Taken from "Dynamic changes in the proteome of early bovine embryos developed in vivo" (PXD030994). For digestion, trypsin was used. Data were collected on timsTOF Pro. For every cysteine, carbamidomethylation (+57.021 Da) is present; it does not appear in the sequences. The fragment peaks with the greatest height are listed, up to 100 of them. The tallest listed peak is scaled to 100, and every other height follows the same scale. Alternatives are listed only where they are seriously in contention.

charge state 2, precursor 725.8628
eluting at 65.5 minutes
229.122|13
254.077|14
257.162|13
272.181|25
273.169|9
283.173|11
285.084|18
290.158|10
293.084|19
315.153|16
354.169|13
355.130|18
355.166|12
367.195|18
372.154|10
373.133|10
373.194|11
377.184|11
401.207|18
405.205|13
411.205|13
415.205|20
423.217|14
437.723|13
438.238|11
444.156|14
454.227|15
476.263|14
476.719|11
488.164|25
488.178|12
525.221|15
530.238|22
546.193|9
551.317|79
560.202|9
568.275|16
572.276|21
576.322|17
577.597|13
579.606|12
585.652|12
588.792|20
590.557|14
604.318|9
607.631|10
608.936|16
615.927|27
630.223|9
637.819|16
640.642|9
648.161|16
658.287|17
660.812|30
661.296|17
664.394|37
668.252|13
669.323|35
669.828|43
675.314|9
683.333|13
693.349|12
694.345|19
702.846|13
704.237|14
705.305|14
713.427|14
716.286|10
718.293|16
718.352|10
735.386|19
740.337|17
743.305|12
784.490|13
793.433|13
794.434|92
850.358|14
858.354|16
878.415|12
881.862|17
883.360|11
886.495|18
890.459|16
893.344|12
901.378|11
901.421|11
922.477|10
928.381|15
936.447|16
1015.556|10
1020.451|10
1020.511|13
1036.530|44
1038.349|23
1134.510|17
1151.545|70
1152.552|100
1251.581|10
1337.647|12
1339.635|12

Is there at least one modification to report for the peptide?
No, there is none to report.

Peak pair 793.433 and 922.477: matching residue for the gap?
Measured gap 129.044 versus residue mass 129.043: a match to glutamate (E).

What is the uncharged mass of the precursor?
That works out to 1449.711 Da: (m/z − 1.00728) × 2.

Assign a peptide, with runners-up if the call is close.
IWDNEEILAGYK
Estimated confidence: almost certain
Alternatives: none close

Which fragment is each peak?
y10 13C = 1152.552 | y5 = 551.317 | y10 = 1151.545 | y9 = 1036.530 | y11++ 13C = 669.828 | y6 = 664.394 | y11++ = 669.323 | y11-NH3++ = 660.812 | a2 = 272.181 | internal-DNEE = 488.164 | b3 = 415.205 | y3 = 367.195 | b5 = 658.287 | y10-NH3 = 1134.510 | y7 = 793.433 | y11 = 1337.647 | y4 = 438.238 | internal-NEE = 373.133 | y8 = 922.477

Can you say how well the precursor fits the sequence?
The error is -2.0 ppm relative to the theoretical m/z of 725.8643.

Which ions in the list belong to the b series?
b3 and b5.